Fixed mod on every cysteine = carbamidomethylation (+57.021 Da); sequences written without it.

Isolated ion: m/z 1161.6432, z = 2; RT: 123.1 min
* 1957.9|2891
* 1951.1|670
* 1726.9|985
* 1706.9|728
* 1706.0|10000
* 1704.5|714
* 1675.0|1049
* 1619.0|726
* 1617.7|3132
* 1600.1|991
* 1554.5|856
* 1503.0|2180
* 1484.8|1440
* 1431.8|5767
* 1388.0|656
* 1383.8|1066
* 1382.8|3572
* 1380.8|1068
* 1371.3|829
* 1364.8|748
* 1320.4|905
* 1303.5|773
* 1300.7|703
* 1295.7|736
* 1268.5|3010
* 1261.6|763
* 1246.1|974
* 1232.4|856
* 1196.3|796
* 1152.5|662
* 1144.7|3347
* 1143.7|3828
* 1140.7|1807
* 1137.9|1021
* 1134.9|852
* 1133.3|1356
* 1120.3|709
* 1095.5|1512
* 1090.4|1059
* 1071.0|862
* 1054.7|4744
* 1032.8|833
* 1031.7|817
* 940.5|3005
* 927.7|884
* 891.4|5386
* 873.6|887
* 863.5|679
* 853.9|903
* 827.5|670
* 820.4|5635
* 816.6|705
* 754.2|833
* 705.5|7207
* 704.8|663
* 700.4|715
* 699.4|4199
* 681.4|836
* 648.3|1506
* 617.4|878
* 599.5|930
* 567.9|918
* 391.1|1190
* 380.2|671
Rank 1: TAAFLLPILSQIYADGPGEALR[+6.0201] (prob. 99%)
Calculated monoisotopic mass: 2321.2727 Da
Share of listed intensity explained: 61%
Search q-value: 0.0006
From protein: ATP-dependent RNA helicase DDX3X (Ddx3x, Q62167)
Residues: 231-252
Protein's organism: Mus musculus
Explained peaks:
391.1,b4
599.5,b6-H2O
617.4,b6
648.3,y6
705.5,y7
820.4,y8
827.5,b8
853.9,y16++
891.4,y9
940.5,b9
1054.7,y10
1152.5,precursor-H2O++
1268.5,b12
1295.7,y12
1364.8,y13-H2O
1382.8,y13
1383.8,y13 M+1
1431.8,b13
1484.8,b14-H2O
1503.0,b14
1617.7,b15
1675.0,b16
1706.0,y16
1706.9,y16 M+1
1957.9,b19

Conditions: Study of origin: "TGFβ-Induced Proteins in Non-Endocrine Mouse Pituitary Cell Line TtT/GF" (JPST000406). The sample comes from Mus musculus. Experimental condition: strain: TtT/GF; material: cultured cells; silac mix: vehicle (light) and TGFβ (heavy); fraction: fraction 4. The peptides come from proteins digested with trypsin. Run on LTQ Orbitrap. The fragment scans are low resolution (about ±0.5 m/z).